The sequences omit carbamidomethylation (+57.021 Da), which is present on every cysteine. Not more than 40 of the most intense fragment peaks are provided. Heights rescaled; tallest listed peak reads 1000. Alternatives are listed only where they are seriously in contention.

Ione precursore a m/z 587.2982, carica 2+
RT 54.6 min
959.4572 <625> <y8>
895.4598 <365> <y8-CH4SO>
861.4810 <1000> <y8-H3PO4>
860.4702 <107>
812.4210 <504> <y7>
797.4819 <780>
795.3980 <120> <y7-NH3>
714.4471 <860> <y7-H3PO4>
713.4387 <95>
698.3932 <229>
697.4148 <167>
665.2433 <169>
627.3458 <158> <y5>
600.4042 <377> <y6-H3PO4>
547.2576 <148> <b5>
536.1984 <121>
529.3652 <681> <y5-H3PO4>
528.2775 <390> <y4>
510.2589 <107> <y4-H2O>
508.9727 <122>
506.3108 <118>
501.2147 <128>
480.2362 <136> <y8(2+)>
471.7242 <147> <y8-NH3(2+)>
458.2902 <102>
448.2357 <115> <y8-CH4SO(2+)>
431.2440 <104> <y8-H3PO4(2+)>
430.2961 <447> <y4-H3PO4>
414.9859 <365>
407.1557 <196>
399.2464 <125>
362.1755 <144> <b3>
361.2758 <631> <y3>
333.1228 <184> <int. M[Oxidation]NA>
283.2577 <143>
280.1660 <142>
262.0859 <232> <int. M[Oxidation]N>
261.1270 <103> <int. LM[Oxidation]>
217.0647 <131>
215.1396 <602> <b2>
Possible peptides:
1. TLM[Oxidation]NAVS[Phospho]PLK[Label:2H(4)], 99%
Elemental formula: C47H81[2H]4N12O18PS; Precursor mass error: +0.4 ppm; Backbone bonds with an ion: 5 of 9; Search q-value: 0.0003; Taxon: Homo sapiens; Neutral mass: 1172.582 Da; Stretches of unproven order: T1-L2, N4-A5, P8-K10

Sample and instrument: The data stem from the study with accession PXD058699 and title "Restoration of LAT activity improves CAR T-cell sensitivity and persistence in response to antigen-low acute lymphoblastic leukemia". The sample was sourced from Homo sapiens. Proteolysis was carried out with trypsin. Run on Q Exactive HF-X, fragmented with HCD.